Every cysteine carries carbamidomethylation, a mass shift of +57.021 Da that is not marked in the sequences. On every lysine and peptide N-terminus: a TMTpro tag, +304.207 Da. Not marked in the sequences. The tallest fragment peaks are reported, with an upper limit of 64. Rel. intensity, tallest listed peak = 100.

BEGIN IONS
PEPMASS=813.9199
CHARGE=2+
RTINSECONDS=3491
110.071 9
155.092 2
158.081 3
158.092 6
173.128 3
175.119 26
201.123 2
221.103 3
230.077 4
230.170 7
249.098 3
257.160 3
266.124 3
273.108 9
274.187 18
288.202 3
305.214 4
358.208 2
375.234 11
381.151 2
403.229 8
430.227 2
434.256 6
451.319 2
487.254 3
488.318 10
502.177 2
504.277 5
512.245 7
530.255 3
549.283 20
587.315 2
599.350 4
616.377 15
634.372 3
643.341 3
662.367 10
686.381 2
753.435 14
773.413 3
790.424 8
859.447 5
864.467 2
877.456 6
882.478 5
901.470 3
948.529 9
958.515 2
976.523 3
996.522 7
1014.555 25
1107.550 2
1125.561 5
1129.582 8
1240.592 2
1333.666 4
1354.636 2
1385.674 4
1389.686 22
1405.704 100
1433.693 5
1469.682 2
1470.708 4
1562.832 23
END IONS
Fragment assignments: y_1 (175.12); y_2 (274.19); y_3 (403.23); y_4 (504.28); b_1 (434.26); b_2 (549.28); b_3 (662.37); b_4 (790.42); b_5 (877.46); b_6 (976.52); y_1-NH3 (158.09); y_2-NH3 (257.16); y_4-NH3 (487.25); y_5-CH4SO (587.32); y_6-CH4SO (686.38); y_7-CH4SO (773.41); y_8-CH4SO (901.47); y_9-CH4SO (1014.56); y_10-CH4SO (1129.58); b_5-H2O (859.45); b_6-H2O (958.52); a_3 (634.37); a_6 (948.53); cleaved tag (305.21)
Proposed sequence: EDIQSVM[+15.9949]TEVR
Match confidence: high, 99%
Modifications: oxidation on M7 | Backbone bonds with an ion: 10 of 10 | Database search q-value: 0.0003 | Taxon: Mus musculus

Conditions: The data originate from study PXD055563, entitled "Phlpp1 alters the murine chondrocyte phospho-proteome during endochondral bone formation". The biological source of the sample is Mus musculus. Sample details: material: chondrocytes; extract: total protein (unenriched); fraction: 10. Digest: trypsin. MS used: Orbitrap Fusion Lumos.